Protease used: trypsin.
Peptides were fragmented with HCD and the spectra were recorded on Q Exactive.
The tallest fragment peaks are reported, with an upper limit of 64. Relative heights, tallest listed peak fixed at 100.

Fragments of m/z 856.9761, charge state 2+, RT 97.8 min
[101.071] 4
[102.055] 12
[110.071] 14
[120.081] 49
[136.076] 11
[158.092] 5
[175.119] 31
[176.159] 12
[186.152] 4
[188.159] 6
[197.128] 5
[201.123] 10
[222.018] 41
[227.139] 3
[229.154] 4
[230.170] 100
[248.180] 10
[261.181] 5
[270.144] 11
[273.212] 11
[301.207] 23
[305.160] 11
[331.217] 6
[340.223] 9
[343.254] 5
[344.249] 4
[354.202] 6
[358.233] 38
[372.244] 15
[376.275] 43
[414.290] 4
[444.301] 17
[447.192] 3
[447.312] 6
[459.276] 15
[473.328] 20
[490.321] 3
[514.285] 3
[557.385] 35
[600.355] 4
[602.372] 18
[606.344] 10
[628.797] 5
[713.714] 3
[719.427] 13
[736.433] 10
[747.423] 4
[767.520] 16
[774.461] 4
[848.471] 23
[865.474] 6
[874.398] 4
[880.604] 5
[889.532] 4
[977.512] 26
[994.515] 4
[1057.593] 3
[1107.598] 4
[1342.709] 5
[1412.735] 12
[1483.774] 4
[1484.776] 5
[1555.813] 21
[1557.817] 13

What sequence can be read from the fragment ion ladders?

Given a precursor m/z of 856.9761 and a charge of 2+, the neutral mass equals 1711.938 Da.

y series, C-terminal end first, starting from the mass of water plus a proton (19.018):
y1 175.119: +156.101 = R
y? 736.433: +561.314 = a gap that this step does not resolve
y? 865.474: +129.041 = E
y? 994.515: +129.041 = E
y? 1107.598: +113.083 = L/I
y? 1412.735: +305.137 = a gap that this step does not resolve
Gap from the last y ion to MH+: 300.21 = A with the terminal +229.16

b series, read from the N-terminus, beginning at a proton (1.007):
b1 301.207: +300.200 = A with the terminal +229.16
b2 372.244: +71.037 = A
b3 459.276: +87.032 = S
b4 606.344: +147.068 = F
b5 719.427: +113.083 = L/I
b6 848.471: +129.044 = E
b7 977.512: +129.041 = E

Sequence with mass gaps: (tmt)-AASFLEE[561.314 Da]R. I and L are not distinguished.

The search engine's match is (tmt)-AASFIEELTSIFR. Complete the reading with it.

- LTSIF: calculated 561.316, observed 561.314
Total: 1711.935 Da calculated, 1711.938 Da from the precursor.

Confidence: almost certain
Ion assignments:
- 230.170: cleaved tag
- 120.081: F immonium
- 175.119: y1
- 977.512: b7
- 301.207: b1
- 848.471: b6
- 372.244: b2
- 459.276: b3
- 719.427: b5
- 102.055: E immonium
- 1412.735: y12
- 305.160: y2-NH3
- 273.212: a1
- 736.433: y6
- 606.344: b4
- 865.474: y7
- 158.092: y1-NH3
- 344.249: a2
- 1107.598: y9
- 994.515: y8